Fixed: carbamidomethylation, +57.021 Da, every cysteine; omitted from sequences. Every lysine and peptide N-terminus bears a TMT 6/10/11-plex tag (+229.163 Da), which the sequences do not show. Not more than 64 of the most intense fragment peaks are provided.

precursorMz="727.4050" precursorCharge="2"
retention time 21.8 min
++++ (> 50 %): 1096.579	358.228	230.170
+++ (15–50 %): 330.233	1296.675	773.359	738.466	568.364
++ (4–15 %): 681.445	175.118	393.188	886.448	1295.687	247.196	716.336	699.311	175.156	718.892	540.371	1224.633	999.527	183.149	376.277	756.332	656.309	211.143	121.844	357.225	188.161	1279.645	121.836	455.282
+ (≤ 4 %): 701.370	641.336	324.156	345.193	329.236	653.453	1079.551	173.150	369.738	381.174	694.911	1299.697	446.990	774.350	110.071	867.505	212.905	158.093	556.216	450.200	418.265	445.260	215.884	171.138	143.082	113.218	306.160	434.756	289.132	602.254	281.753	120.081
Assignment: QPLLGPPESMR
Posterior probability: 99%
PTMs: only the fixed ones; Calculated mass: 1452.7962 Da; Matched intensity: 74%; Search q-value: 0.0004; Species: Gallus gallus; Measured neutral mass: 1452.795 Da; Order not shown by the fragments: P6-E8
Annotation: 175.118 (y1) | 306.160 (y2) | 393.188 (y3) | 716.336 (y6) | 773.359 (y7) | 886.448 (y8) | 999.527 (y9) | 1096.579 (y10) | 358.228 (b1) | 455.282 (b2) | 568.364 (b3) | 681.445 (b4) | 738.466 (b5) | 158.093 (y1-17) | 289.132 (y2-17) | 602.254 (y5-17) | 699.311 (y6-17) | 756.332 (y7-17) | 1079.551 (y10-17) | 330.233 (a1) | 540.371 (a3) | 653.453 (a4) | 718.892 (parent-17^2) | 183.149 (int(PL-28)) | 211.143 (int(PL)) | 324.156 (int(PPE)) | 381.174 (int(GPPE)) | 230.170 (intact tag)

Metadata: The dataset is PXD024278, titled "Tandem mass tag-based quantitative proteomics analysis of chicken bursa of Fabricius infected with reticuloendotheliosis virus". The material is from Gallus gallus. Protease for the digest: trypsin. The spectra come from Q Exactive Plus, and fragmentation was by HCD.